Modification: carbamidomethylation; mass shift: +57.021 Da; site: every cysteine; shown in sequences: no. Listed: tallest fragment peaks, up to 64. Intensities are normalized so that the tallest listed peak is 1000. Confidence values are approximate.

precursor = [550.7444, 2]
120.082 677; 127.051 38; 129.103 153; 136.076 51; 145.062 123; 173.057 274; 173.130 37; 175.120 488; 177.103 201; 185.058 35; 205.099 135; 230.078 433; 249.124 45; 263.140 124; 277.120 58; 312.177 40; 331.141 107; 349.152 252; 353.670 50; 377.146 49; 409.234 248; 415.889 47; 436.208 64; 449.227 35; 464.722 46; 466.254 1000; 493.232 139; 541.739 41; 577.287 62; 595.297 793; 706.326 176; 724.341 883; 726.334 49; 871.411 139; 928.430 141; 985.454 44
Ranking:
#1 N[Deamidated]GGFEEGPHR | secure
Modified residues: deamidation on N1
Molecular formula: C46H65N15O17
Theoretical neutral mass: 1099.4683 Da
Matched intensity: 91%
Backbone bonds with an ion: 9 of 9
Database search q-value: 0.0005
From protein: F17A17.37 protein (ATHA2-1, Q9SFB1)
Position in protein: 198-207
Protein's organism: Arabidopsis thaliana
Observed mass: 1099.474 Da
Annotation:
466.254: y4
724.341: y6
595.297: y5
120.082: imm. F
175.120: y1
230.078: b3
173.057: b2
349.152: a4
409.234: y3
177.103: int. GF-CO
706.326: y6-H2O
928.430: y8
871.411: y7
493.232: y9++
205.099: int. GF
145.062: a2
436.208: y7++
577.287: y5-H2O
277.120: int. FE
353.670: y6-H2O++
377.146: b4
464.722: y8++
249.124: int. FE-CO
985.454: y9
541.739: precursor-H2O++
312.177: y2
449.227: y4-NH3

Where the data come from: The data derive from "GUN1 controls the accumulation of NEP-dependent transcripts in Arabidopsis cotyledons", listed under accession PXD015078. This one is from Arabidopsis thaliana. Recorded for this sample: strain: Col-0; genotype: wild type; material: seedlings (cotyledons); treatment: lincomycin; time: 6 days after sowing; extract: soluble protein fraction. The protein sample was treated with trypsin for digestion. Instrument = Q Exactive.